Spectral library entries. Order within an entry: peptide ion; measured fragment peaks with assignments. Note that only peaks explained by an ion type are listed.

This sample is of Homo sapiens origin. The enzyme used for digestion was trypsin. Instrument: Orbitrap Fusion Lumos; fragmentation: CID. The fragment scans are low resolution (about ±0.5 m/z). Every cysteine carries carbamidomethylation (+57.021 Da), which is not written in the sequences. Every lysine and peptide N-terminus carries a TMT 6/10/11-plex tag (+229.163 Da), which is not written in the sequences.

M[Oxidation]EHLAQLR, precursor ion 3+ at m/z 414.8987
> 644.3=5.8 <b3 iso1>
> 643.3=33.0 <b3>
> 601.4=9.6 <y5 iso1>
> 600.4=50.8 <y5>
> 506.2=9.3 <b2>
> 487.3=100.0 <y4>
> 408.9=40.1 <prec-H2O³⁺>
> 398.3=9.1 <y3-H2O>
> 378.8=34.3 <b4²⁺>
> 369.4=7.4 <y6²⁺>
> 322.2=72.1 <b3²⁺>
Reliability: high, 95%